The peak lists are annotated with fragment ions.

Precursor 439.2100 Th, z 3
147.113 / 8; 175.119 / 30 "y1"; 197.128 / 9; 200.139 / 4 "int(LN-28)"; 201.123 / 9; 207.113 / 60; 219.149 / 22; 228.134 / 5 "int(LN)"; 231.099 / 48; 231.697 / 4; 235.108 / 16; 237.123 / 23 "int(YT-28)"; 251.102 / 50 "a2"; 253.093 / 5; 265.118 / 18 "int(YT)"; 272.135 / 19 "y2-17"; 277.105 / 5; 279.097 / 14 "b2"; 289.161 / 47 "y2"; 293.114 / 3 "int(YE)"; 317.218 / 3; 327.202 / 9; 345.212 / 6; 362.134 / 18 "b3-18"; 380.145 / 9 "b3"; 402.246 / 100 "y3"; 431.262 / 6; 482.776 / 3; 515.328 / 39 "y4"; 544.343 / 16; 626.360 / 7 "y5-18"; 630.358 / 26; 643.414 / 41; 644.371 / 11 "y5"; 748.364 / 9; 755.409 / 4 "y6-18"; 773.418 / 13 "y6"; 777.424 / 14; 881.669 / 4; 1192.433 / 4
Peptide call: DYTYEELLNR [secure, 99%]
Modifications: none; Formula: C58H86N14O21; Calculated mass: 1314.6092 Da; Mass error: -0.8 ppm; Cleavages seen: 8 of 9; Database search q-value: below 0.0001; Protein: Eukaryotic translation initiation factor 2 subunit 2 (Eif2s2, Q99L45); Species: Mus musculus; Precursor neutral mass: 1314.608 Da; Order not fixed by the main ion series: D1-Y2

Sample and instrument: The biological material was derived from Mus musculus. Digestion of the proteins employed trypsin. Data were collected on Q Exactive HF. Charge deconvolution was applied to those fragments whose charge was readable.